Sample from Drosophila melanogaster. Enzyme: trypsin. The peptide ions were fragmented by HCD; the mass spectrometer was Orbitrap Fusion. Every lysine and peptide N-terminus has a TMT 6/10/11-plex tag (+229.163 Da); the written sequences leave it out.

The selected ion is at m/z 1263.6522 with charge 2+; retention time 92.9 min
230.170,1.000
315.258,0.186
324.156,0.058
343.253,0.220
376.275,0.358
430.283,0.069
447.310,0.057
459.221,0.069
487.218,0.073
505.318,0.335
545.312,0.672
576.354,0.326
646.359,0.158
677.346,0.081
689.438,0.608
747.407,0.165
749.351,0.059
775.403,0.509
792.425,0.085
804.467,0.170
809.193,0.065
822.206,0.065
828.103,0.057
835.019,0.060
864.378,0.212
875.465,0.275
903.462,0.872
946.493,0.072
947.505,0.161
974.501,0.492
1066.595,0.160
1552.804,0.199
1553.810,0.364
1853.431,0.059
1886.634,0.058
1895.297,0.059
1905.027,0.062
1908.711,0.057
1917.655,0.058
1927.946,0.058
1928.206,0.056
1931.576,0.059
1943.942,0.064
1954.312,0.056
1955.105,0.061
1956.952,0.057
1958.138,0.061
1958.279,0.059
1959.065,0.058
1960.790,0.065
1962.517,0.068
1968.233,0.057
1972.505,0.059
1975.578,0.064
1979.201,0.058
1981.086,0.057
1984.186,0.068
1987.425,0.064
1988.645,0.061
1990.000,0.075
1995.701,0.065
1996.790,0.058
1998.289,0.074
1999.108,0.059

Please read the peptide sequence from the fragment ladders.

Precursor record: m/z 1263.6522 | charge 2+ | neutral mass 2525.290 Da.

We read the y series from the C-terminus, starting from water plus a proton (19.018):
y1 376.275: +357.257 = K(+229.16)
y2 505.318: +129.043 = E
y3 576.354: +71.036 = A
y4 689.438: +113.084 = L/I
y5 804.467: +115.029 = D
y7 1066.595: +262.128 = a gap, perhaps V + Y
y 1552.804: +486.209 = an unresolved gap
The last y ion falls 973.49 short of MH+, which corresponds to an unresolved gap

b series, read from the N-terminus, starting from a proton (1.007):
b1 343.253: +342.246 = L/I with the terminal +229.16
b2 430.283: +87.030 = S
b3 545.312: +115.029 = D
b4 646.359: +101.047 = T
b5 775.403: +129.044 = E
b6 903.462: +128.059 = Q
b7 974.501: +71.039 = A

So far the sequence reads LSDTEQA[486.209][262.128]DLAEK, with masses in place of the unread parts. L is written for L/I.

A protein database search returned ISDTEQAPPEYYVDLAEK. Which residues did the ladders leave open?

Gap 486.209 -> PPEY (486.211)
Gap 262.128 -> YV (262.132)
Peptide mass: 2525.294 Da (calculated).

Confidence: confident
Peak identities: intact tag at 230.170, b6 at 903.462, b3 at 545.312, y4 at 689.438, b5 at 775.403, b7 at 974.501, y11 isotope at 1553.810, y1 at 376.275, y2 at 505.318, y3 at 576.354, a6 at 875.465, b1 at 343.253, y11 at 1552.804, a1 at 315.258, y5 at 804.467, a5 at 747.407, y7 at 1066.595, b4 at 646.359, int PPEY at 487.218, b2 at 430.283, int PPEYYV at 749.351, int PPE at 324.156